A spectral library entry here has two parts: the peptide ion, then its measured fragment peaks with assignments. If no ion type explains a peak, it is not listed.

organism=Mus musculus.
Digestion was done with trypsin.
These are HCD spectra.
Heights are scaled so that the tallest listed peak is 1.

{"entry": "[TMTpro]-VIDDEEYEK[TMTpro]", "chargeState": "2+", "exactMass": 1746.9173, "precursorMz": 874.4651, "mz": [305.213, 376.287, 404.282, 451.320, 489.371, 517.367, 580.362, 632.393, 743.425, 747.420, 848.470, 854.454, 865.460, 872.467, 876.463, 977.510, 983.497, 1001.511, 1005.505, 1099.512, 1116.536, 1140.575, 1168.569, 1231.565, 1297.612, 1326.640, 1344.650], "abundance": [0.333, 0.322, 1.000, 0.711, 0.035, 0.380, 0.378, 0.621, 0.538, 0.816, 0.048, 0.042, 0.303, 0.283, 0.333, 0.077, 0.086, 0.617, 0.600, 0.036, 0.612, 0.079, 0.405, 0.452, 0.586, 0.054, 0.733], "label": ["tag ion", "a1", "b1", "y1", "a2", "b2", "y2", "b3", "y3", "b4", "a5", "y4-H2O", "precursor-H2O++", "y4", "b5", "a6", "y5-H2O", "y5", "b6", "y6-NH3", "y6", "a7", "b7", "y7", "b8", "y8-H2O", "y8"]}
Confidence: confident

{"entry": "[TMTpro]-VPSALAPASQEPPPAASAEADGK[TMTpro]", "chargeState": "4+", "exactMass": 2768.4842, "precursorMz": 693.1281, "mz": [141.102, 159.076, 169.097, 201.087, 216.098, 227.103, 238.118, 240.134, 256.129, 266.150, 305.214, 337.187, 345.141, 363.203, 376.288, 384.187, 404.283, 434.238, 451.320, 508.341, 513.231, 521.271, 570.358, 588.367, 605.357, 610.284, 623.368, 659.353, 659.404, 707.878, 708.380, 772.489, 823.448, 843.526, 894.484, 981.516, 1011.616, 1220.645, 1355.751, 1356.752], "abundance": [0.102, 0.073, 0.120, 0.088, 0.051, 0.062, 0.061, 0.054, 0.090, 0.042, 0.071, 0.076, 0.057, 0.117, 0.056, 0.090, 0.534, 0.102, 0.241, 0.607, 0.247, 0.055, 0.051, 0.062, 0.054, 0.074, 0.579, 0.148, 0.570, 0.329, 0.400, 0.376, 0.154, 1.000, 0.048, 0.065, 0.049, 0.070, 0.079, 0.086], "label": ["int AP-CO", "int SA", "int AP", "int AE", "int SQ", "int EP", "int PSA-H2O", "int APA", "int PSA", "int PPA", "tag ion", "int PPAA", "int SQE", "int PPPA", "a1", "int PASQ", "b1", "int PPPAA", "y1", "y2", "int PASQE", "int PPPAAS", "b3-H2O", "b3", "y3-H2O", "int PASQEP", "y3", "y11++", "b4", "y12++", "y12++ M+1", "b5", "y5", "b6", "y6", "y7", "b8", "y10", "b11", "b11 M+1"]}
Confidence: confident

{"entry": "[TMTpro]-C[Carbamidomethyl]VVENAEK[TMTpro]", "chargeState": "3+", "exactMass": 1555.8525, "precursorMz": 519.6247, "mz": [158.092, 173.092, 186.087, 201.087, 226.082, 229.118, 244.093, 281.680, 297.119, 305.214, 315.130, 343.161, 451.320, 465.246, 536.319, 562.353, 564.314, 580.363, 635.389, 651.401, 663.382, 748.413, 765.442, 792.425, 876.478, 877.460, 894.485, 906.462], "abundance": [0.079, 0.037, 0.061, 0.047, 0.145, 0.114, 0.080, 0.083, 0.047, 0.076, 0.058, 0.044, 1.000, 0.397, 0.086, 0.182, 0.975, 0.705, 0.045, 0.230, 0.776, 0.055, 0.183, 0.465, 0.055, 0.126, 0.104, 0.104], "label": ["int NA-CO", "int AE-CO", "int NA", "int AE", "int EN-H2O", "int VE", "int EN", "y2-H2O++", "int ENA-H2O", "tag ion", "int ENA", "int VEN", "y1", "b1", "a2", "y2-H2O", "b2", "y2", "a3", "y3", "b3", "y4-NH3", "y4", "b4", "y5-H2O", "y5-NH3", "y5", "b5"]}
Confidence: confident

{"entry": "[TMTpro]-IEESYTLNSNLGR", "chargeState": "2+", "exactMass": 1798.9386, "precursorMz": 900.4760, "mz": [136.076, 158.092, 175.119, 202.082, 232.140, 305.214, 345.224, 390.303, 418.298, 442.241, 459.267, 546.300, 547.341, 643.315, 648.388, 660.342, 676.383, 745.405, 763.416, 773.426, 874.475, 891.470, 898.482, 908.467, 926.478, 1009.512, 1027.526, 1037.538, 1122.602, 1124.568, 1140.611, 1235.601, 1253.613, 1254.651, 1364.648, 1382.656, 1455.732], "abundance": [0.107, 0.103, 0.237, 0.082, 0.067, 0.239, 0.081, 0.288, 0.556, 0.088, 0.068, 0.138, 0.240, 0.085, 0.056, 0.121, 0.278, 0.051, 0.177, 0.145, 0.176, 0.376, 0.048, 0.060, 0.190, 0.110, 0.202, 0.174, 0.084, 0.592, 0.140, 0.062, 0.558, 0.126, 0.096, 1.000, 0.063], "label": ["Imm-Y", "y1-NH3", "y1", "int NS", "y2", "tag ion", "y3", "a1", "b1", "y4-NH3", "y4", "y5", "b2", "y6-NH3", "a3", "y6", "b3", "b4-H2O", "b4", "y7", "y8", "precursor-H2O++", "a5", "b5-H2O", "b5", "b6-H2O", "b6", "y9", "b7-H2O", "y10", "b7", "y11-H2O", "y11", "b8", "y12-H2O", "y12", "b10"]}
Confidence: confident